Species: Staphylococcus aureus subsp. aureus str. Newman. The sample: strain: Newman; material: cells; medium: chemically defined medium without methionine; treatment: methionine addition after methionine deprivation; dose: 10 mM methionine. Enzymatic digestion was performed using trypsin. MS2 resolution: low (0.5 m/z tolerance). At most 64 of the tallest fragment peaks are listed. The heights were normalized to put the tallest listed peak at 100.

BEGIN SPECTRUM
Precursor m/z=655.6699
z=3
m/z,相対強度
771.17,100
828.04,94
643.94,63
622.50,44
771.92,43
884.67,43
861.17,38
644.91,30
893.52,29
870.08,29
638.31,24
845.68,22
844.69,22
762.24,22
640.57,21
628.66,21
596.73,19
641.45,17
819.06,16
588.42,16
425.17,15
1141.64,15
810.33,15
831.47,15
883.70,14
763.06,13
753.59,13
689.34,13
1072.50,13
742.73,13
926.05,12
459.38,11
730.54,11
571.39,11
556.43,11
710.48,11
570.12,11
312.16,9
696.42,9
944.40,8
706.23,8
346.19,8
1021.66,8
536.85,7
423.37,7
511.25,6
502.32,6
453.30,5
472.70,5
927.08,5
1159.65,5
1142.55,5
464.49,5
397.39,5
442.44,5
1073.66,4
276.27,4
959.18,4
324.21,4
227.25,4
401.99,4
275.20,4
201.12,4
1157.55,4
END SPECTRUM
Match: IISELDC(+57.02)LQSFAEIAQK, very strong, 99%
Elemental formula: C86H141N21O29S | Theoretical neutral mass: 1963.9925 Da | Explained intensity: 31% | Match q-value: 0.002 | Protein: DNA mismatch repair protein MutS (mutS, A6QGJ4) | Species: Staphylococcus aureus | Order taken from the database: S3-E4, D6-C7, F11-A12, Q16-K17
Ion assignments: 227.25 b2; 275.20 y2; 346.19 y3; 425.17 b4-18; 442.44 y4-17; 459.38 y4; 502.32 y9-18(2+); 511.25 y9(2+); 536.85 b9(2+); 556.43 b5; 571.39 y5-17 or b10-18(2+); 588.42 y5; 689.34 b12(2+); 696.42 y12-18(2+); 762.24 y13(2+); 810.33 b14(2+); 831.47 b7; 861.17 y15-18(2+); 870.08 y15(2+); 893.52 y8; 944.40 b8; 1021.66 y9; 1072.50 b9; 1073.66 b9 iso1; 1141.64 b10-18; 1142.55 b10-18 iso1; 1159.65 b10